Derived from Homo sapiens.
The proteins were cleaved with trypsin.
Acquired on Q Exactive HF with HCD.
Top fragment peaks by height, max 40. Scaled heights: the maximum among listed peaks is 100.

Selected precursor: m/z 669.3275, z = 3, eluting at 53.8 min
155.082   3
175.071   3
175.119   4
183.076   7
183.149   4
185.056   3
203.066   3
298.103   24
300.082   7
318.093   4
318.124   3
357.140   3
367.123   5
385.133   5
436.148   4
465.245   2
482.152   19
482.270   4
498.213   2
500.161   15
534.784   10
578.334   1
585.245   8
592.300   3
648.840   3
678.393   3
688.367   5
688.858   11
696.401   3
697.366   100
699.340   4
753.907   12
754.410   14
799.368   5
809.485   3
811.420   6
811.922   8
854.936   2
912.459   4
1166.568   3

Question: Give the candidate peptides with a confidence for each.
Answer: [Gln->pyro-Glu]-QADSDIPLDRLTISYC[Carbamidomethyl]R, probability 0.99

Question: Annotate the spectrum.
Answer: 175.119 y1; 498.213 y3; 585.245 y4; 799.368 y6; 912.459 y7; 534.784 y8++; 592.300 y9++; 648.840 y10++; 697.366 y11++; 753.907 y12++; 811.420 y13++; 854.936 y14++; 183.076 b2; 298.103 b3; 385.133 b4; 500.161 b5; 318.124 y2-NH3; 1166.568 y9-NH3; 688.858 y11-NH3++; 367.123 b4-H2O; 482.152 b5-H2O; 155.082 a2; 357.140 a4; 175.071 DS-CO internal; 185.056 DS-H2O internal; 203.066 DS internal; 300.082 DSD-H2O internal; 318.093 DSD internal; 482.270 PLDR internal; 696.401 PLDRLT internal; 754.410 y12++ M+1; 811.922 y13++ M+1

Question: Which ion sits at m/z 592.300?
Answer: Assignment for m/z 592.300: y9++, i.e. the last 9 residues (DRLTISYCR), charge 2+.

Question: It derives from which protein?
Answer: Large ribosomal subunit protein mL62 (MRPL58, Q14197), residues 67 to 83.